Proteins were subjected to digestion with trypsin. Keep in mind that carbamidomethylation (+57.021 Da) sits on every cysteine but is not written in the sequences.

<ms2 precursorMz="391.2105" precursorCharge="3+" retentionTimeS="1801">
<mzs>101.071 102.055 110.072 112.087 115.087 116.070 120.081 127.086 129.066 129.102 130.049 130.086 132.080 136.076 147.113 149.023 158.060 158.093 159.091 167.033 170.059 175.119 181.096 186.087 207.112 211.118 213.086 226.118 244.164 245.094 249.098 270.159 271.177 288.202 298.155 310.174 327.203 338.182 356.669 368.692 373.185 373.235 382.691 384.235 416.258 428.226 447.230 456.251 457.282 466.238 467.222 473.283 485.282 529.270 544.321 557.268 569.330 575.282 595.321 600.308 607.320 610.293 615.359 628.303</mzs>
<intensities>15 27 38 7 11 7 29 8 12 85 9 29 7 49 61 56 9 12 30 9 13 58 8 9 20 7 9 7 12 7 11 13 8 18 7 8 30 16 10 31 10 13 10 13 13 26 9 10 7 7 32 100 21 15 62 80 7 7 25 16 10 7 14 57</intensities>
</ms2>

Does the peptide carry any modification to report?
None.

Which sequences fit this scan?
ARAEEAAGQLR (99%)

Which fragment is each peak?
101.071 [imm(Q)]; 102.055 [imm(E)]; 112.087 [imm(R-NH3)]; 158.093 [y1-NH3]; 175.119 [y1]; 211.118 [b2-NH3]; 271.177 [y2-NH3]; 288.202 [y2]; 416.258 [y3]; 428.226 [b4]; 473.283 [y4]; 529.270 [a5]; 544.321 [y5]; 557.268 [b5]; 600.308 [a6]; 610.293 [b6-H2O]; 615.359 [y6]; 628.303 [b6]